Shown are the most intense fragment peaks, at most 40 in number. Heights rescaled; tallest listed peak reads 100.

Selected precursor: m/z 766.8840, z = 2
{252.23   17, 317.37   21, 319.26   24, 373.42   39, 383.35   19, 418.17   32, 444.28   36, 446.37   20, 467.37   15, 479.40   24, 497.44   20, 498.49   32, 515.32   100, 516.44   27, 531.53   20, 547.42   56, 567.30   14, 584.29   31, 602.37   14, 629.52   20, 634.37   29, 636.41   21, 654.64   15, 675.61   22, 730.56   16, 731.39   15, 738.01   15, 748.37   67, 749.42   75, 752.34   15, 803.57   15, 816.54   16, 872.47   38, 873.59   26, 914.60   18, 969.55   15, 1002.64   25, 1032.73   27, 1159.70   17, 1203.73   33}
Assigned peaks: y3 at 317.37, y4 at 446.37, y5 at 547.42, y6 at 675.61, y7 at 803.57, y9 at 1032.73, y11 at 1203.73, b6 at 602.37, b7 at 730.56, y8-NH3 at 914.60, b6-H2O at 584.29, b9-NH3 at 969.55
Match: SELGNTQQQTELGK (0.99)
Modified residues: none | Chemical formula: C62H105N19O26 | Theoretical neutral mass: 1531.7478 Da | Mass error: +3.7 ppm | Matched intensity: 26% | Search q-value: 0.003 | Protein: Fructose-bisphosphate aldolase (Aldoa, A6ZI44) | Position in protein: 34-47 | Species: Mus musculus | Cleavage: one end was not made by the enzyme

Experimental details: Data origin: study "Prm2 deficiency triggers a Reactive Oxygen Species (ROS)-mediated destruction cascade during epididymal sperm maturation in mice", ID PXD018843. Sample organism: Mus musculus. Enzymatic digestion was performed using trypsin. Recorded with CID fragmentation (instrument: LTQ Orbitrap Elite). The fragment scans are low resolution (about ±0.5 m/z).